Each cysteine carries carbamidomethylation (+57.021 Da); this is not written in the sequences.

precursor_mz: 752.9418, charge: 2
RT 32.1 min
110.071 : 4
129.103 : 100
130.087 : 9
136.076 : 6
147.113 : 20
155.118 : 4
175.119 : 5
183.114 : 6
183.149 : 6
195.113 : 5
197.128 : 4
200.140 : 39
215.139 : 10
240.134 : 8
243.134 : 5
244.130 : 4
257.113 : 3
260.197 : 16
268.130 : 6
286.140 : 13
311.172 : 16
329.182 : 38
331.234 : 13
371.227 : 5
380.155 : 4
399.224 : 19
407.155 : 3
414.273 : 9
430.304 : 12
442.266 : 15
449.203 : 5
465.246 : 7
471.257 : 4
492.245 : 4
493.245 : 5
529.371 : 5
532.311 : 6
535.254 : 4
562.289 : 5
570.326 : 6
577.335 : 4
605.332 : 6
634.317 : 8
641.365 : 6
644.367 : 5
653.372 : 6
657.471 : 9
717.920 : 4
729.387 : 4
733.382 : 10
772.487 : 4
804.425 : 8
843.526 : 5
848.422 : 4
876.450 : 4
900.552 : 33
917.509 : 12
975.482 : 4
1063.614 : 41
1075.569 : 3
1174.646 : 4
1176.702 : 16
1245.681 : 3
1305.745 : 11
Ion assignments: 147.113 (y1) | 260.197 (y2) | 331.234 (y3) | 430.304 (y4) | 529.371 (y5) | 657.471 (y6) | 772.487 (y7) | 843.526 (y8) | 900.552 (y9) | 1063.614 (y10) | 532.311 (y10^2) | 1176.702 (y11) | 1305.745 (y12) | 653.372 (y12^2) | 200.140 (b2) | 329.182 (b3) | 442.266 (b4) | 605.332 (b5) | 733.382 (b7) | 848.422 (b8) | 1075.569 (b10) | 1174.646 (b11) | 1245.681 (b12) | 129.103 (y1-18) | 130.087 (y1-17) | 644.367 (y12-18^2) | 183.114 (b2-17) | 311.172 (b3-18) | 414.273 (a4) | 577.335 (a5) | 215.139 (int EI-28) | 243.134 (int EI) | 244.130 (int DK) | 371.227 (int KEI) | 407.155 (int YGAD) | 136.076 (imm Y)
Putative IDs:
  AKEIYGADKVVALK, probability 99%
Precursor mass error: +2.0 ppm
Intensity explained: 75%
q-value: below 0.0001
Species: Streptomyces peucetius
Precursor neutral mass: 1503.869 Da
Residues whose order the peaks leave open: A1-K2

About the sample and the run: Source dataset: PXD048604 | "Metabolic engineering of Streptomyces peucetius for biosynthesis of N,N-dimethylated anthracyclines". Species sampled: Streptomyces peucetius subsp. caesius. Protease: trypsin. MS2 spectra: HCD, acquired on Q Exactive HF.